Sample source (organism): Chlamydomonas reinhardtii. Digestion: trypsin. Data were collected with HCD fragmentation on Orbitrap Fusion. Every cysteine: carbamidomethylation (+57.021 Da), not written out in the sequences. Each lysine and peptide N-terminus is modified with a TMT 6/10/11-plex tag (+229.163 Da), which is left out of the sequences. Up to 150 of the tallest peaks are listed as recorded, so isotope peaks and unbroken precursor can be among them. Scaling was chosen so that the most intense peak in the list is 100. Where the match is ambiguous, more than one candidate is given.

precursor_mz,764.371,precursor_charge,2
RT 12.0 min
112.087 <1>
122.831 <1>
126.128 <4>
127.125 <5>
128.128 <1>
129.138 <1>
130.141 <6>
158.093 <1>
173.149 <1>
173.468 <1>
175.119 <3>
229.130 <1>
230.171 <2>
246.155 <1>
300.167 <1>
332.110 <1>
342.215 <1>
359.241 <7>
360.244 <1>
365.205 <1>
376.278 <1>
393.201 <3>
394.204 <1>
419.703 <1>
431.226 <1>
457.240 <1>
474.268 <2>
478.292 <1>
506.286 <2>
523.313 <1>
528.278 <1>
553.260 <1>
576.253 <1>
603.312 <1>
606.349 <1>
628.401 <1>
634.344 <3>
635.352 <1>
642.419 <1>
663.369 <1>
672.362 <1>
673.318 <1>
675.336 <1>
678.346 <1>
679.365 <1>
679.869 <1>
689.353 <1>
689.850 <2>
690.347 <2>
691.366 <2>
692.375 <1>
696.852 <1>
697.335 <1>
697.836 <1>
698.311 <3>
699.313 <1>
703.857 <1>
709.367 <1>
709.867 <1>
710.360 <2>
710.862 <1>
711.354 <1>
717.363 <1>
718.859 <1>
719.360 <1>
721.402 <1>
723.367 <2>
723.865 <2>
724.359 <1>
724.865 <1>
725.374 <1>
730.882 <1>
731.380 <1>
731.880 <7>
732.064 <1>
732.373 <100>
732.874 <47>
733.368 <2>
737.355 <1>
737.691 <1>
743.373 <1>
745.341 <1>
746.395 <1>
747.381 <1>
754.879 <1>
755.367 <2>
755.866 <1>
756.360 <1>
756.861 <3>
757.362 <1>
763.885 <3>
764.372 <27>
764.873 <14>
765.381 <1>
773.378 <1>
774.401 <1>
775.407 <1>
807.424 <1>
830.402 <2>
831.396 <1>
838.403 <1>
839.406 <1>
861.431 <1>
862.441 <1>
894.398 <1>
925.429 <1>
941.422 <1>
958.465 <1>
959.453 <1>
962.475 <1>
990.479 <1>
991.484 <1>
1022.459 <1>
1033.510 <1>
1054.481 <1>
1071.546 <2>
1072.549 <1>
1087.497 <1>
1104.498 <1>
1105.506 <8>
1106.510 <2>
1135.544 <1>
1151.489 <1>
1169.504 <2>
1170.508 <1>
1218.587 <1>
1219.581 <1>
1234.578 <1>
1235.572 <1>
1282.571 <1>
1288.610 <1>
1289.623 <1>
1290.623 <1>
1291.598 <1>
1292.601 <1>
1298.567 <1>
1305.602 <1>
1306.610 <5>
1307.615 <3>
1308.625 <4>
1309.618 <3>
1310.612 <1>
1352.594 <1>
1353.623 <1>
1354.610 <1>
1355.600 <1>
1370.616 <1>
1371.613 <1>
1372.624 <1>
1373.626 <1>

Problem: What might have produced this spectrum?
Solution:
- M[+31.9898]LQGM[+15.9949]SEDLAR: strong

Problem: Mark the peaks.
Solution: 175.12 = y1; 246.16 = y2; 359.24 = y3; 474.27 = y4; 603.31 = y5; 690.35 = y6; 894.40 = y8; 1022.46 = y9; 1135.54 = y10; 393.20 = b1; 506.29 = b2; 634.34 = b3; 691.37 = b4; 838.40 = b5; 925.43 = b6; 1054.48 = b7; 1169.50 = b8; 1353.62 = b10; 158.09 = y1-NH3; 229.13 = y2-NH3; 342.22 = y3-NH3; 457.24 = y4-NH3; 673.32 = y6-NH3; 773.38 = y7-CH4SO; 830.40 = y8-CH4SO; 958.47 = y9-CH4SO; 1071.55 = y10-CH4SO; 774.40 = b5-CH4SO; 861.43 = b6-CH4SO; 990.48 = b7-CH4SO; 1105.51 = b8-CH4SO; 1151.49 = b8-H2O; 1218.59 = b9-CH4SO; 1289.62 = b10-CH4SO; 365.21 = a1; 478.29 = a2; 606.35 = a3; 663.37 = a4; 732.37 = prec-CH4SO(2+); 755.37 = prec-H2O(2+); 764.37 = prec(2+); 112.09 = immonium R-NH3; 230.17 = intact tag; 126.13 = tag reporter; 127.13 = tag reporter; 128.13 = tag reporter; 129.14 = tag reporter; 130.14 = tag reporter; 360.24 = y3+i; 394.20 = b1+i; 635.35 = b3+i; 692.38 = b4+i; 732.87 = prec-CH4SO(2+)+i; 755.87 = prec-H2O(2+)+i; 764.87 = prec(2+)+i; 765.38 = prec(2+)+2i; 775.41 = b5-CH4SO+i; 839.41 = b5+i; 862.44 = b6-CH4SO+i; 991.48 = b7-CH4SO+i; 1072.55 = y10-CH4SO+i; 1106.51 = b8-CH4SO+i; 1170.51 = b8+i; 1219.58 = b9-CH4SO+i; 1290.62 = b10-CH4SO+i

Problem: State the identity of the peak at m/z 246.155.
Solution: The peak at m/z 246.155 is the ion y2, which here means the last 2 residues (AR), charge 1+.

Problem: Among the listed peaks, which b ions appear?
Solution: b1, b2, b3, b4, b5, b6, b7, b8 and b10.

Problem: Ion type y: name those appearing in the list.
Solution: y1, y2, y3, y4, y5, y6, y8, y9 and y10.